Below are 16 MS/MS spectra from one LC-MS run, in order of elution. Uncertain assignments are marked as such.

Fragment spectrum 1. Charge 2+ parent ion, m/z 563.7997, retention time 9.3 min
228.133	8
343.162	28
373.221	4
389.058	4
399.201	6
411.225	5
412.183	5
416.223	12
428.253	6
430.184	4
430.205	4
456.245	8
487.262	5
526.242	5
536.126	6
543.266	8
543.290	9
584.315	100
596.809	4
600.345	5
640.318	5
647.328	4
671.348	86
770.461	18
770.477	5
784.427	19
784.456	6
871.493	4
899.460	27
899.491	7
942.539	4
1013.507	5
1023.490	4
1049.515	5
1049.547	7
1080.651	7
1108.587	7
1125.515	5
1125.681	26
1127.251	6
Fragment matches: {"y4": 416.223, "y5": 487.262, "y6": 584.315, "y7": 671.348, "y8": 784.427, "y9": 899.460, "y10": 1013.507, "b2": 228.133, "b3": 343.162, "b4": 456.245, "y4-NH3": 399.201, "b5-NH3": 526.242, "a4": 428.253}
Suggested sequence: LNDLSPAPGSR
Match probability: 99%
Error: +6.2 ppm

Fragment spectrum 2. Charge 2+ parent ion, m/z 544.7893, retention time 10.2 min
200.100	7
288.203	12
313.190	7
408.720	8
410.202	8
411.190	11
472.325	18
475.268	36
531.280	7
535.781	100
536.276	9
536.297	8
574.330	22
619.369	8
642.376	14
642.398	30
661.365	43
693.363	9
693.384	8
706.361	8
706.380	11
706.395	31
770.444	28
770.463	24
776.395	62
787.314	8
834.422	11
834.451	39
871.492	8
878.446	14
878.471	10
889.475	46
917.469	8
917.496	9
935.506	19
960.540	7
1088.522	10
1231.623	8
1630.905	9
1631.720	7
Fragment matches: {"y4": 475.268, "y5": 574.330, "y6": 661.365, "y7": 776.395, "y8": 889.475, "b2": 200.100, "b3": 313.190, "b4-H2O": 410.202, "b4-NH3": 411.190, "parent-H2O++": 535.781, "parent-NH3++": 536.276}
Suggested sequence: QALDSVSNVR
Match probability: 99%
Error: +1.7 ppm

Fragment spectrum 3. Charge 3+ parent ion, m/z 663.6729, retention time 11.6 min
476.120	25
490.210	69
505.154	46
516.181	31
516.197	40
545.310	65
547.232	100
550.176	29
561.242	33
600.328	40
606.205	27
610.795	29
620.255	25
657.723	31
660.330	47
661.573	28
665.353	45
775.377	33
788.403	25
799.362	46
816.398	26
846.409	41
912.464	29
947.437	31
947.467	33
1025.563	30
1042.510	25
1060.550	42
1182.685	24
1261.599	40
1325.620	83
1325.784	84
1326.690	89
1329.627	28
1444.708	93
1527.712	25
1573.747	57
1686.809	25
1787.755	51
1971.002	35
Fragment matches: {"y4": 545.310, "y5": 660.330, "y7": 846.409, "y8": 947.437, "b7": 816.398, "b12++": 665.353, "b13": 1444.708, "b14": 1573.747, "b15": 1686.809, "y9-H2O": 1042.510, "b7-NH3": 799.362, "b8-NH3": 912.464, "a7": 788.403}
Suggested sequence: SGTRREELLTADDELQR
Match probability: 90%
Error: +2.3 ppm

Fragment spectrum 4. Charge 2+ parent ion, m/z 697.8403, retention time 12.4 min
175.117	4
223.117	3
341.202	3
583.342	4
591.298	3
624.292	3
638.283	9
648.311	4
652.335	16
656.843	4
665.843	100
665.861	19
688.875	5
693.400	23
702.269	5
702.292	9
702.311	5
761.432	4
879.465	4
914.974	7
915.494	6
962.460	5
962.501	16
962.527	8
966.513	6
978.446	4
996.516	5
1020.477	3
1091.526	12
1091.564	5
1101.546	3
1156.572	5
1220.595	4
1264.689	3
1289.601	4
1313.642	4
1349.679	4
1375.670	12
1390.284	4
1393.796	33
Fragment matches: {"y1": 175.117, "y5": 693.400, "y8": 962.501, "b6": 702.292, "b8": 978.446, "b9": 1091.526, "b10-CH4SO": 1156.572, "parent-CH4SO++": 665.843}
Suggested sequence: M(ox)REPGDYLIER
Match probability: 99%
Error: +0.0 ppm

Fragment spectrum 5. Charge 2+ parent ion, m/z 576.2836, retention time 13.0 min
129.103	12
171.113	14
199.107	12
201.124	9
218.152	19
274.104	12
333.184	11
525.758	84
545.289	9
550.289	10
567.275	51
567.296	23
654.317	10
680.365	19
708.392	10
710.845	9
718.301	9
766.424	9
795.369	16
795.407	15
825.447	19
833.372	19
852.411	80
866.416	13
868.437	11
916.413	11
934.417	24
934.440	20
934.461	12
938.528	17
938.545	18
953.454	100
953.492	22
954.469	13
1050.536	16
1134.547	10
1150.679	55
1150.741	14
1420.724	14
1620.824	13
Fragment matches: {"y2": 218.152, "y5": 567.275, "y6": 680.365, "y8": 852.411, "y9": 953.454, "y10++": 525.758, "b2": 199.107, "b9": 934.417, "y1-H2O": 129.103, "y2-NH3": 201.124, "b7-H2O": 654.317, "b9-H2O": 916.413, "a2": 171.113, "int TGD": 274.104}
Suggested sequence: TPTGDLSFDAK
Match probability: 99%
Error: +1.8 ppm

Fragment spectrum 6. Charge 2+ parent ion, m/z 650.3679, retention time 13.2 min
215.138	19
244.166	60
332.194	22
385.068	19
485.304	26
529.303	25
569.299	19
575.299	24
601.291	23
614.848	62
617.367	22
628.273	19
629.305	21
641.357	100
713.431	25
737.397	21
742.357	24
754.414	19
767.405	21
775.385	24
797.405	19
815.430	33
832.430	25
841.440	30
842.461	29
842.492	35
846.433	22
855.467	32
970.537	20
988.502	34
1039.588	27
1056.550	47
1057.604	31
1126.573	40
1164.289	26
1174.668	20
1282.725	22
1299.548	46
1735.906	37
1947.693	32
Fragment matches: {"y2": 244.166, "y4": 485.304, "y6": 713.431, "y7": 842.461, "y9": 1057.604, "y9++": 529.303, "b7": 815.430, "b9": 1056.550, "y9-H2O": 1039.588, "b5-H2O": 569.299, "b7-H2O": 797.405, "a2": 215.138, "parent-H2O++": 641.357}
Suggested sequence: ELSKELDQLPK
Match probability: 98%
Error: +10.0 ppm

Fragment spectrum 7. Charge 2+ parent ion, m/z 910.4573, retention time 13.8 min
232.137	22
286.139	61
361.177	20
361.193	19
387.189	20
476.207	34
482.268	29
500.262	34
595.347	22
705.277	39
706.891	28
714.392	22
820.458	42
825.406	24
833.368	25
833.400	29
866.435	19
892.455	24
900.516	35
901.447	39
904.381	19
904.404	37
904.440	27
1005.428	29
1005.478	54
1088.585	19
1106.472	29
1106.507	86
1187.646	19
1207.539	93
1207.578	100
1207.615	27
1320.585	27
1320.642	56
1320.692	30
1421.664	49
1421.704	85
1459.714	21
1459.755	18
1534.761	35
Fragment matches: {"y2": 232.137, "y3": 361.177, "y4": 476.207, "y6": 705.277, "y7": 833.368, "y8": 904.404, "y9": 1005.478, "y10": 1106.507, "y11": 1207.539, "y12": 1320.642, "y13": 1421.704, "y14": 1534.761, "y15++": 825.406, "b3": 286.139, "b5": 500.262, "b7": 714.392, "b14": 1459.714, "b5-H2O": 482.268, "b6-H2O": 595.347, "parent-H2O++": 901.447}
Suggested sequence: GLDITLTTTAKNDDEGR
Match probability: 99%
Error: +2.3 ppm

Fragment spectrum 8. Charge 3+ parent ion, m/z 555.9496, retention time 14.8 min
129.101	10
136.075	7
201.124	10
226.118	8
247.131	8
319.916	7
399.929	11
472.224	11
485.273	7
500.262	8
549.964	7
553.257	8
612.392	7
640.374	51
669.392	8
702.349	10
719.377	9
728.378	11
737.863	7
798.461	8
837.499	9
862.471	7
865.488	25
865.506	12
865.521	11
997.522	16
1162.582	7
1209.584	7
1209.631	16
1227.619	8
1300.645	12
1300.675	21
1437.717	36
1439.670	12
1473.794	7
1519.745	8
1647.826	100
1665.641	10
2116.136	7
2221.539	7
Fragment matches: {"y4": 553.257, "y10": 1300.675, "y11": 1437.717, "y11++": 719.377, "b10": 1227.619, "b12": 1519.745, "y1-H2O": 129.101, "b10-H2O": 1209.631, "a2": 201.124, "Y immonium": 136.075}
Suggested sequence: EVHFRPSLFNYEK
Match probability: 90%
Error: -2.5 ppm

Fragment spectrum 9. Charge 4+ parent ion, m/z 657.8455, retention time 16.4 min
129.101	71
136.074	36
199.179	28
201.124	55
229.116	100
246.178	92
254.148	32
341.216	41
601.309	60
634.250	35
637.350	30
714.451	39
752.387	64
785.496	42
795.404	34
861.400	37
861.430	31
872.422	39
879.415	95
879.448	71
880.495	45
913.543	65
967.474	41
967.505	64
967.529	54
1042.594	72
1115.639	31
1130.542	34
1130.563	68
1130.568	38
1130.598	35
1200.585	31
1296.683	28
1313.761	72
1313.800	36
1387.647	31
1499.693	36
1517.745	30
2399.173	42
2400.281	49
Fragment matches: {"y2": 246.178, "y8": 879.415, "y21": 2400.281, "b2": 229.116, "y1-H2O": 129.101, "y8-H2O": 861.400, "a2": 201.124, "int PNSYGD": 634.250, "Y immonium": 136.074}
Suggested sequence: VELDVKFDFDKSVVKPNSYGDVK
Match probability: 60%

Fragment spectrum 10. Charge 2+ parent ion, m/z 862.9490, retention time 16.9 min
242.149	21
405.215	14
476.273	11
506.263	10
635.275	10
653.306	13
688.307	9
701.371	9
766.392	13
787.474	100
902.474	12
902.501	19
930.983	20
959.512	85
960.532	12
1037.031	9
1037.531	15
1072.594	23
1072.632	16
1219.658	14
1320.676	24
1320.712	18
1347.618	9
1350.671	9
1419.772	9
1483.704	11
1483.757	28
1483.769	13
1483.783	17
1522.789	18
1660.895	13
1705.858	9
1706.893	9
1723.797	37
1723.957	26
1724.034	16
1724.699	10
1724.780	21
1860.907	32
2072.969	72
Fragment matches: {"y7": 787.474, "y8": 902.501, "y9": 959.512, "y10": 1072.594, "y11": 1219.658, "y12": 1320.676, "y13": 1483.757, "b2": 242.149, "b3": 405.215, "b4": 506.263, "b5": 653.306, "b6": 766.392, "b12": 1350.671, "b5-H2O": 635.275}
Suggested sequence: IQYTM(ox)IGDPTLTISR
Match probability: 99%
Error: +1.1 ppm

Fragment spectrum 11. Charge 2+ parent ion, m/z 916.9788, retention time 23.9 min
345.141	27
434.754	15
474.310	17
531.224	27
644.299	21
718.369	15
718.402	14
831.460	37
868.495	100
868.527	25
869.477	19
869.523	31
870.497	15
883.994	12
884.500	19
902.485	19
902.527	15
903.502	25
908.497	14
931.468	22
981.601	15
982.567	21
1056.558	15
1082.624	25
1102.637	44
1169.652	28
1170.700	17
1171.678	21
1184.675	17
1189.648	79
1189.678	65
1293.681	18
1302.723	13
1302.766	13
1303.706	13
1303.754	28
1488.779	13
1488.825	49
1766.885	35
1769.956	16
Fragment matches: {"y4": 474.310, "y6": 718.369, "y7": 831.460, "y8": 902.485, "y11": 1189.648, "y12": 1302.723, "y13": 1488.825, "b4": 345.141, "b5": 531.224, "b6": 644.299, "b9": 931.468, "y8-H2O": 884.500}
Suggested sequence: TGGEWISSLALEDLVSR
Match probability: 90%
Error: +6.2 ppm

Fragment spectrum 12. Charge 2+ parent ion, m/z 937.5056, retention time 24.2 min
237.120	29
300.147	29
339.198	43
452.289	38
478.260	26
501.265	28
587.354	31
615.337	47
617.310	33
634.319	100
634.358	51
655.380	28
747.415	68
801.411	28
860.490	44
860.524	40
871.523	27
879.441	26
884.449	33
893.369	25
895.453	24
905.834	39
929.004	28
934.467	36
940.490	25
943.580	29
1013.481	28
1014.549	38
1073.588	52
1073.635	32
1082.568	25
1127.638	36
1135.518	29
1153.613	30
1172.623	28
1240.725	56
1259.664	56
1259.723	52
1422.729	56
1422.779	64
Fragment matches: {"y5": 634.319, "y6": 747.415, "y7": 860.490, "y11": 1422.729, "b3": 339.198, "b4": 452.289, "b8": 1014.549, "b9": 1127.638, "b10": 1240.725, "y5-NH3": 617.310, "parent-NH3++": 929.004}
Suggested sequence: LPQIYWNVLLPQAYR
Match probability: 85%
Error: -15.1 ppm

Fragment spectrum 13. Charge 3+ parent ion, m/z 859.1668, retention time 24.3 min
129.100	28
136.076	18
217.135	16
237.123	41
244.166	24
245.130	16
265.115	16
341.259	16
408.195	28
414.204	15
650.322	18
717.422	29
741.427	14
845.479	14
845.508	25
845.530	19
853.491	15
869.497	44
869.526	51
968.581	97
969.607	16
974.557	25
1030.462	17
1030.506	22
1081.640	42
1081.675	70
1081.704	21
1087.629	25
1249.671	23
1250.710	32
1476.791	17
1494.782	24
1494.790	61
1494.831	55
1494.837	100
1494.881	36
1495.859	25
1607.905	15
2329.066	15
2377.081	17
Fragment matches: {"y6": 717.422, "y7": 845.508, "y8": 974.557, "y9": 1087.629, "y10": 1250.710, "y12": 1494.831, "y13": 1607.905, "b3": 341.259, "b8": 869.497, "b9": 968.581, "b10": 1081.675, "y12-H2O": 1476.791, "y14-NH3++": 845.479, "parent-NH3+++": 853.491, "int PF-CO": 217.135, "int PF": 245.130, "int PFY": 408.195, "int PFYLE": 650.322, "Y immonium": 136.076}
Suggested sequence: KLVTLNAEVIPFYLEKLEQTVK
Match probability: 90%
Error: +4.4 ppm | Species: Drosophila melanogaster

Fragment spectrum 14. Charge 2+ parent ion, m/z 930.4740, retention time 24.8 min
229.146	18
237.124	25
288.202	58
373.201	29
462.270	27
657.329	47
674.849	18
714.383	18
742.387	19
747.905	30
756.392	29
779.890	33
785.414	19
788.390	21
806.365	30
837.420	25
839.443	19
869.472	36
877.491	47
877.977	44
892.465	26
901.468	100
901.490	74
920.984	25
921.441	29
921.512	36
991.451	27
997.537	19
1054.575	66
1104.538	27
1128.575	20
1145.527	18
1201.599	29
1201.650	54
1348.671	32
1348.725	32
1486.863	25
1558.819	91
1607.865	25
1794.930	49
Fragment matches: {"y5": 657.329, "y6": 756.392, "y7": 869.472, "y8": 997.537, "y9": 1054.575, "y11": 1348.671, "y13": 1558.819, "y13++": 779.890, "y14++": 837.420, "b7": 806.365, "b9": 991.451, "b10": 1104.538, "y13-CH4SO++": 747.905}
Suggested sequence: VSDPIM(ox)FGQIVAEFYK
Match probability: 99%
Error: +8.6 ppm

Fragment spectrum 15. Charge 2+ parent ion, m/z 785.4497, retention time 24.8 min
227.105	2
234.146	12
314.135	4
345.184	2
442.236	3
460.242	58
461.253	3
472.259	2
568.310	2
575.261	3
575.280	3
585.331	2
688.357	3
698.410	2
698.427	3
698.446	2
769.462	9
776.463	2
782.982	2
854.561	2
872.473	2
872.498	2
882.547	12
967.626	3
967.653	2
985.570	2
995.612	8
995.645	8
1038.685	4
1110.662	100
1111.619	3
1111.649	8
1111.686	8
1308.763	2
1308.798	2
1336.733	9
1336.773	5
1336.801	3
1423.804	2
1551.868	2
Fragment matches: {"y2": 234.146, "y4": 460.242, "y5": 575.261, "y6": 688.357, "y8": 872.473, "y9": 985.570, "b4": 472.259, "b5": 585.331, "b6": 698.427, "b7": 769.462, "b8": 882.547, "b9": 995.612, "b10": 1110.662, "b12": 1336.733, "b13": 1423.804, "y3-H2O": 345.184, "y4-H2O": 442.236, "b5-NH3": 568.310, "a12": 1308.763, "int PE": 227.105, "int PES": 314.135}
Suggested sequence: SLRDIIALLDPESK
Match probability: 99%
Error: +4.8 ppm

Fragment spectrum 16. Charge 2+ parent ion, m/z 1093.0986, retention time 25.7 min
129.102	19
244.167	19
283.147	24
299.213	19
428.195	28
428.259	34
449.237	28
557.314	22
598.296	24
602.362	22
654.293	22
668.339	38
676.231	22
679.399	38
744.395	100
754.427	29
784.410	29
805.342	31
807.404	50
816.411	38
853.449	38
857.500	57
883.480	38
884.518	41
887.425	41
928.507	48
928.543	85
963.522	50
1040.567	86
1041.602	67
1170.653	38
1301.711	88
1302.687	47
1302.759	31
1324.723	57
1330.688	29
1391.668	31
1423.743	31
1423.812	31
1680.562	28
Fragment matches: {"y7": 744.395, "y8": 857.500, "y9": 928.507, "y10": 1041.602, "y11": 1170.653, "y12": 1301.711, "b3": 299.213, "b8": 884.518, "y18-H2O++": 963.522, "b13-H2O": 1423.812}
Suggested sequence: IKGITEEIMEIALGQALEAR
Match probability: 90%
Error: +0.1 ppm

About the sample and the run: For digestion, trypsin was used. The data come from Q Exactive HF.